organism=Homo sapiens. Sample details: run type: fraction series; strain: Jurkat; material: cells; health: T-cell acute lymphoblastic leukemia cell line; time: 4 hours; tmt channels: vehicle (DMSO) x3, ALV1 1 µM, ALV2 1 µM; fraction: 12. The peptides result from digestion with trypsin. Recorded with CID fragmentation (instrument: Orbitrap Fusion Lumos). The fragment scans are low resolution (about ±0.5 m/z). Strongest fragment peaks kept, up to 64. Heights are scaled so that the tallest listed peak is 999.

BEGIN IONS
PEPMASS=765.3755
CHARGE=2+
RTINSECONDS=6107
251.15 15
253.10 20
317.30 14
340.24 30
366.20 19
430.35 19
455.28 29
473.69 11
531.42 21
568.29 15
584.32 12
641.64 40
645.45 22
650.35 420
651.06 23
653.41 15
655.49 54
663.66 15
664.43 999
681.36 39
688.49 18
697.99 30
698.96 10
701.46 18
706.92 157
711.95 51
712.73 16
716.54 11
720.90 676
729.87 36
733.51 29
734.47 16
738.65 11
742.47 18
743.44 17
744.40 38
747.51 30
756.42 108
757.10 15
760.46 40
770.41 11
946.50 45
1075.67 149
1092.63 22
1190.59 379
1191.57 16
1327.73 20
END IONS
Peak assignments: y(3) +HLA at 340.24, y(4) +D at 455.28, b(1) +[TMT6plex]-S at 317.30, b(2) +L at 430.35, b(3) +T at 531.42, b(4) +N at 645.45, b(5) +D at 760.46, b(6) +W at 946.50, b(7) +E at 1075.67, b(8) +D at 1190.59, b(9)++ +H at 664.43, b(10)++ +L at 720.90, b(5)-H2O at 742.47, precursor-H2O++ at 756.42, b(8) isotope at 1191.57
Match: [TMT6plex]-SLTNDWEDHLA (prob. 99%)
Elemental formula: C64[13C]4H101N16[15N]O23; Mass error: +0.2 ppm; Bonds covered: 10 of 10; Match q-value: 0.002; Observed mass: 1528.736 Da; Cleavage: one end was not made by the enzyme; Order not shown by the fragments: none